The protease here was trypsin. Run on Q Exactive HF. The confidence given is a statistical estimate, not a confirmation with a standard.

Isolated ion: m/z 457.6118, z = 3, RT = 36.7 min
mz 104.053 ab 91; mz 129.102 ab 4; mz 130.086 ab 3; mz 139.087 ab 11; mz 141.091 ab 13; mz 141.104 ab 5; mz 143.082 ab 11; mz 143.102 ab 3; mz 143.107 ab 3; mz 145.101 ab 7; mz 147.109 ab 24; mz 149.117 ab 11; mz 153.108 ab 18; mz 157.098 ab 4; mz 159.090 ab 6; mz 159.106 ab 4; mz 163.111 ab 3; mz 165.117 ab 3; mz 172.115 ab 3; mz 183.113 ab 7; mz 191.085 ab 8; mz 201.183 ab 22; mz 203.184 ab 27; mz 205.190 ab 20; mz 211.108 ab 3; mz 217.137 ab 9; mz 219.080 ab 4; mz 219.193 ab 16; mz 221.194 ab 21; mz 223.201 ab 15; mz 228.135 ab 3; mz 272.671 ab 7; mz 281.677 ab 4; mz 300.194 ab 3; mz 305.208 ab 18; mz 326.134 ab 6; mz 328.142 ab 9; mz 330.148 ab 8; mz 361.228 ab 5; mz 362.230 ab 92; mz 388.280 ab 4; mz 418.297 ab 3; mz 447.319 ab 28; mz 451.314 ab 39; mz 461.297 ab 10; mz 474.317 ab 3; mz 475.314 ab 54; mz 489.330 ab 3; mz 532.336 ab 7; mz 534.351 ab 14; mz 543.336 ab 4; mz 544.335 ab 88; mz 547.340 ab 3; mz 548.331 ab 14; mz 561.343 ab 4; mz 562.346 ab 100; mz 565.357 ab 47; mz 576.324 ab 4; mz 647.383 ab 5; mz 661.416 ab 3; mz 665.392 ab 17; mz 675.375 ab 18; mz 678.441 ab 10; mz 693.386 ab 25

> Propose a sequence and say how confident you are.
1) [+304.2054]-GISMLNK[+304.2054] | confident, 99%

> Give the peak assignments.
{"104.053": "imm(M)", "191.085": "internal SM-CO", "219.080": "internal SM", "228.135": "internal LN", "305.208": "intact tag", "362.230": "b1", "447.319": "a2", "451.314": "y1", "475.314": "b2", "534.351": "a3", "544.335": "b3-H2O", "548.331": "y2-NH3", "562.346": "b3", "565.357": "y2", "661.416": "y3-NH3", "665.392": "a4", "675.375": "b4-H2O", "678.441": "y3", "693.386": "b4"}

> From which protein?
Inter-alpha-trypsin inhibitor heavy chain H3 (ITIH3, A0A452FZW8), residues 368 to 374; the same sequence is also encoded elsewhere (other genes: 10).